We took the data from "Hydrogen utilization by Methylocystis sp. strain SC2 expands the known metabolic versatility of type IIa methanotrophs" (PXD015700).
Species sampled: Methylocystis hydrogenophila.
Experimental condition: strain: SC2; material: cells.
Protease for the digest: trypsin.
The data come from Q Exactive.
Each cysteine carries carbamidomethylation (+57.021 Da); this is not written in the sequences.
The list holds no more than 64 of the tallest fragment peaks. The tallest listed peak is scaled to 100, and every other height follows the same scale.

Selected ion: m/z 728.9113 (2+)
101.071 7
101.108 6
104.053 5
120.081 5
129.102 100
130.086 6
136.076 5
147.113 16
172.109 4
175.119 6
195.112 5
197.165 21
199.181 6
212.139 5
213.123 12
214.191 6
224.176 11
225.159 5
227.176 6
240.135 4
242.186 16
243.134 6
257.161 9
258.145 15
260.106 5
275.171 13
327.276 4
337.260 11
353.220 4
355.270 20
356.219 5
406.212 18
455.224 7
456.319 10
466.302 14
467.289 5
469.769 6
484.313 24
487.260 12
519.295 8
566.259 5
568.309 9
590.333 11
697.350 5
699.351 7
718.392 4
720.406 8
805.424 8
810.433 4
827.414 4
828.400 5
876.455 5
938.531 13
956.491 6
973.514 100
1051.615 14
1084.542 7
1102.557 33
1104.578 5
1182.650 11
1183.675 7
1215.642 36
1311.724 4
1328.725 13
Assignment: KLIEPASQALMQK
Posterior probability: 99%
Modified residues: none
Chemical formula: C64H113N17O19S
Monoisotopic mass: 1455.8119 Da
Bond coverage: 12 of 12
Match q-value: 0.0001
Precursor neutral mass: 1455.808 Da
Fragment ions: immonium Q = 101.071, a1 = 101.108, immonium M = 104.053, y1-18 = 129.102, y1-17 = 130.086, y1 = 147.113, internal LI-28 = 199.181, a2 = 214.191, b2-18 = 224.176, b2-17 = 225.159, internal LI = 227.176, b2 = 242.186, internal IE = 243.134, y2-18 = 257.161, y2-17 = 258.145, internal MQ = 260.106, y2 = 275.171, a3 = 327.276, b3-18 = 337.260, b3 = 355.270, internal LIE = 356.219, y3 = 406.212, internal PASQA = 455.224, a4 = 456.319, b4-18 = 466.302, b4-17 = 467.289, b9^2+ = 469.769, b4 = 484.313, y9^2+ = 487.260, y4 = 519.295, internal PASQAL = 568.309, y5 = 590.333, y6 = 718.392, prec-17^2+ = 720.406, y7 = 805.424, y8 = 876.455, b9 = 938.531, y9-17 = 956.491, y9 = 973.514, b10 = 1051.615, y10-18 = 1084.542, y10 = 1102.557, b11 = 1182.650, y11 = 1215.642, y12 = 1328.725